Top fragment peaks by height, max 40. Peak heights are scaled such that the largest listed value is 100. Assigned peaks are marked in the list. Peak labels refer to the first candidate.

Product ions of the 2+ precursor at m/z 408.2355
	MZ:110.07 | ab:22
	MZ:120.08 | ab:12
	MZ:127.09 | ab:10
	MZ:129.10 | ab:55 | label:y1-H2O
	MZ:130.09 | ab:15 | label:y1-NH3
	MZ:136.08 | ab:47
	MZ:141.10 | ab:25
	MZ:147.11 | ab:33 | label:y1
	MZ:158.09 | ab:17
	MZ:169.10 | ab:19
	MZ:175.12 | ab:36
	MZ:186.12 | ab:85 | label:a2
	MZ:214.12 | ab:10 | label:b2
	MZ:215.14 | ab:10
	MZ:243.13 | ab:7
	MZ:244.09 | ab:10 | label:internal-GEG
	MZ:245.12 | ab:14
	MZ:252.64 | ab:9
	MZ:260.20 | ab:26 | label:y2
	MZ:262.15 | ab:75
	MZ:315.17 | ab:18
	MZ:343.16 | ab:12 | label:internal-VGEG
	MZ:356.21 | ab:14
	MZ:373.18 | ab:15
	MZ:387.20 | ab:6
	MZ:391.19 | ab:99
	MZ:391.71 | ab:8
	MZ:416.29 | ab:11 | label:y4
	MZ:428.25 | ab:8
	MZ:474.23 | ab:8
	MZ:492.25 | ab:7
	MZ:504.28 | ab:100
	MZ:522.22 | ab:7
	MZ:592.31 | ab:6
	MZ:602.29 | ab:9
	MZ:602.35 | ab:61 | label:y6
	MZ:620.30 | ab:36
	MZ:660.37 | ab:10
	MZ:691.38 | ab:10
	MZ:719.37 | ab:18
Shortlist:
  NVGEGVLK - secure
PTMs: none; Chemical formula: C35H62N10O12; Calculated mass: 814.4549 Da; Matched intensity: 32%; Cleavages seen: 4 of 7; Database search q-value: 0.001
Another precursor seems to contribute: KFESAGVIESR (3+), giving 175.12 is y1, 262.15 is y2, 391.19 is y3, 492.25 is b4, 504.28 is y4, 620.30 is b6, 660.37 is y6, 719.37 is b7

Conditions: Digest: trypsin. Mass spectrometer: Orbitrap Exploris 480. Fragmentation method: HCD.